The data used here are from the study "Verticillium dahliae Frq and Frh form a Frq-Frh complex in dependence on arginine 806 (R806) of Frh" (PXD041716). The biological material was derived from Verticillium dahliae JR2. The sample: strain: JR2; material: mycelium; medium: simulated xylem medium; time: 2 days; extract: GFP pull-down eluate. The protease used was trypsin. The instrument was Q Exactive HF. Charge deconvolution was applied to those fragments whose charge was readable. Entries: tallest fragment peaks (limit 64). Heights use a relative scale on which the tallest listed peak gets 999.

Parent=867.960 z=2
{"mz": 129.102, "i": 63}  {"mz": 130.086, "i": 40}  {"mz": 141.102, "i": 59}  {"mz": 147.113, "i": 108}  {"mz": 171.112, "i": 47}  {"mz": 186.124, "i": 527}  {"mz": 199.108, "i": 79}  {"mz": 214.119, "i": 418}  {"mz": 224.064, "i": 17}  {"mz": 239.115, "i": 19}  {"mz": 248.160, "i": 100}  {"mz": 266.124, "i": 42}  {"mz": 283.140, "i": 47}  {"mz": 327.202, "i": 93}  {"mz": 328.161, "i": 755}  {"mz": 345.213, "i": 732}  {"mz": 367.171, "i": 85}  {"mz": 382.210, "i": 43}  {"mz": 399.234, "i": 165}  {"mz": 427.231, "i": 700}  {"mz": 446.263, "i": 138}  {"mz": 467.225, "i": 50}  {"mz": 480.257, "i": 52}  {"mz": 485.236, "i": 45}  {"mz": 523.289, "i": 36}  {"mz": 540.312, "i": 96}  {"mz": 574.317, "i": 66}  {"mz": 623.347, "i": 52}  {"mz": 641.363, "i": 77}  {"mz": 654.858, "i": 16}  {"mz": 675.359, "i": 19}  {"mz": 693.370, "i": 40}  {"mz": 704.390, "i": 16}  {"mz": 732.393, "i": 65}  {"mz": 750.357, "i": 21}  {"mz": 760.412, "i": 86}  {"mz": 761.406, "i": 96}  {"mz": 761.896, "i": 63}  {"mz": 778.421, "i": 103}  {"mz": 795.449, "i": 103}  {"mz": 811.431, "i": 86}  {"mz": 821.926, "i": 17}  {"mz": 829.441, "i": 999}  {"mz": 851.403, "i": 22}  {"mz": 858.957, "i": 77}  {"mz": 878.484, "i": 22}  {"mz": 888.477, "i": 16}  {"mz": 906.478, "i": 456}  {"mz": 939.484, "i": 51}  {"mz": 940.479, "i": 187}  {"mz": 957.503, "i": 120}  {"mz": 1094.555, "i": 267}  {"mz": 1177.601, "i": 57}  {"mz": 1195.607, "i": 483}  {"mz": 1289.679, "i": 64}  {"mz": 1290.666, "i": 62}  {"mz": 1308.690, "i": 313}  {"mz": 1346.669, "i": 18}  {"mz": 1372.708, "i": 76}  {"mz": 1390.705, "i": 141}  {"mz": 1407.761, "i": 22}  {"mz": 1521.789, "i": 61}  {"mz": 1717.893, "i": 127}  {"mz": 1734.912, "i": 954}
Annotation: y1 = 147.113 | y2 = 248.160 | y3 = 345.213 | y4 = 446.263 | y6 = 574.317 | y7 = 675.359 | y8 = 732.393 | y9 = 829.441 | y10 = 957.503 | y11 = 1094.555 | y12 = 1195.607 | y13 = 1308.690 | y13^2 = 654.858 | y14 = 1407.761 | y14^2 = 704.390 | y15 = 1521.789 | y15^2 = 761.406 | b2 = 214.119 | b3 = 328.161 | b4 = 427.231 | b5 = 540.312 | b6 = 641.363 | b7 = 778.421 | b8 = 906.478 | b14 = 1390.705 | y1-18 = 129.102 | y1-17 = 130.086 | y3-18 = 327.202 | y9-18 = 811.431 | y10-18 = 939.484 | y10-17 = 940.479 | y12-18 = 1177.601 | y13-18 = 1290.666 | b5-17 = 523.289 | b6-18 = 623.347 | b7-18 = 760.412 | b8-18 = 888.477 | b14-18 = 1372.708 | a2 = 186.124 | a4 = 399.234 | a8 = 878.484 | precursor-18^2 = 858.957 | precursor = 1734.912 | int. TP-28 = 171.112 | int. TP = 199.108 | int. TH = 239.115 | int. HQ = 266.124 | int. QPG = 283.140 | int. THQ = 367.171 | int. ITHQ = 480.257 | int. PGTGAT = 485.236
ID: [+57.0215]-GVNVITHQPGTGATPTK, probability 70%
Neutral mass: 1733.905 Da